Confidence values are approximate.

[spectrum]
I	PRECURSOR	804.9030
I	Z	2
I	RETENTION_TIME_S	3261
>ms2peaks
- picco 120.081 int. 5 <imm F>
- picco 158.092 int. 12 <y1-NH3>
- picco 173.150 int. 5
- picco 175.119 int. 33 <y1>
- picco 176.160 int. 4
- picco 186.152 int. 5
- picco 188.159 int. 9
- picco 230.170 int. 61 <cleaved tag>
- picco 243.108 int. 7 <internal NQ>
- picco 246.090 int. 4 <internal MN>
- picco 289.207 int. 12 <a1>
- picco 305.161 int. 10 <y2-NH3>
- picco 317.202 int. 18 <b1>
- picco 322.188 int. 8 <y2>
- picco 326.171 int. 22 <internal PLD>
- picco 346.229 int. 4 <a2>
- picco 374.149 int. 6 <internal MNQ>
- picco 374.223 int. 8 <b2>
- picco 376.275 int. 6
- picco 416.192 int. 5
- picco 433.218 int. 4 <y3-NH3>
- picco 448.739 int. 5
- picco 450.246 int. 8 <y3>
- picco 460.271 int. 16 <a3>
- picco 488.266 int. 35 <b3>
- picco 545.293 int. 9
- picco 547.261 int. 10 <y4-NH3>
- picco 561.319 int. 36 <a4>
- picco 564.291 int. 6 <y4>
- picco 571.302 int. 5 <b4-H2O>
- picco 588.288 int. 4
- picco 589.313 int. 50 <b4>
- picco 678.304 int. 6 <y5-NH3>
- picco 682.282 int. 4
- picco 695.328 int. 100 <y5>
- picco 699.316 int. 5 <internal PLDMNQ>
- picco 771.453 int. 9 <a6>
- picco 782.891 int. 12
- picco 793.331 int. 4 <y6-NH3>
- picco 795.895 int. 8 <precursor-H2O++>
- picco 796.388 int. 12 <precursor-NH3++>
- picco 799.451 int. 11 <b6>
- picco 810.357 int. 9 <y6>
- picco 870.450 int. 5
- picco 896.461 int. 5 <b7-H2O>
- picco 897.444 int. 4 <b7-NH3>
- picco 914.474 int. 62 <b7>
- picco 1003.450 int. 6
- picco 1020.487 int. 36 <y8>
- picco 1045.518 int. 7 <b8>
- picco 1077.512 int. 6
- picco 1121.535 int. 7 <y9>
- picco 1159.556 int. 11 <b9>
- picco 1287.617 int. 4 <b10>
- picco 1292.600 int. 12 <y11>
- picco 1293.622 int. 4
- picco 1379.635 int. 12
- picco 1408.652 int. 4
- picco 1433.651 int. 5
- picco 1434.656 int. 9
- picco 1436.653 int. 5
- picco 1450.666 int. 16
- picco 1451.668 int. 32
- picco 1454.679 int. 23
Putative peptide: (tmt)-SGNTPLDMNQFR
Probability correct: 99%
Also possible: -
Modifications: a TMT 6/10/11-plex tag on the N-terminus
Error: -0.9 ppm
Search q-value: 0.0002
Protein: Peroxisomal carnitine O-octanoyltransferase (Crot, Q9DC50)
Species: Mus musculus

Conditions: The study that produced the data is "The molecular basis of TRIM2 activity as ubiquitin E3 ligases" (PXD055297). The study's record names Homo sapiens and Mus musculus. Experimental condition: method: TMT isobaric labelling, high pH reversed-phase fractionation, nanoLC-MS/MS DDA; fraction: fraction 10. The protease used was trypsin. MS2 fragmentation method: HCD.